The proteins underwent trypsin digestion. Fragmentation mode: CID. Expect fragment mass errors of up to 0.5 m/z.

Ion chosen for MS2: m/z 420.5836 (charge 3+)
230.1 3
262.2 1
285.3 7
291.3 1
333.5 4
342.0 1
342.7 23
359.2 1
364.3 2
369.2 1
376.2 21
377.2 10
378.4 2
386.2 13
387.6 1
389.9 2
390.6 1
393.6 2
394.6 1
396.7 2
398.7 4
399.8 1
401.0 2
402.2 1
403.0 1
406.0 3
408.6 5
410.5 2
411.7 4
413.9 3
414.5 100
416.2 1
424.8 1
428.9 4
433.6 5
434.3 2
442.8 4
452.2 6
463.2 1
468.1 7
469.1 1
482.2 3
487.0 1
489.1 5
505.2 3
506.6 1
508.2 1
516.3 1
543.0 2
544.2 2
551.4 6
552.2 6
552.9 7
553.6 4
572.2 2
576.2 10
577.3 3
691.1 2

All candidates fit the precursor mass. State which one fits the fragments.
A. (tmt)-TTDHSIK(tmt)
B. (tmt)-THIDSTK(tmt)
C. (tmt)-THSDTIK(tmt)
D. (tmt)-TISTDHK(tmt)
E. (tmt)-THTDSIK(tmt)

Best fit: E
b and y ions matched to peaks: 7 for A, 5 for B, 6 for C, 3 for D and 10 for E.

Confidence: 0.95
Peak labels:
m/z 376.2: y1
m/z 489.1: y2
m/z 576.2: y3
m/z 396.7: y5 2+
m/z 468.1: b2
m/z 342.7: b4 2+
m/z 386.2: b5 2+
m/z 442.8: b6 2+
m/z 414.5: precursor-H2O 3+
m/z 469.1: b2 isotope
m/z 577.3: y3 isotope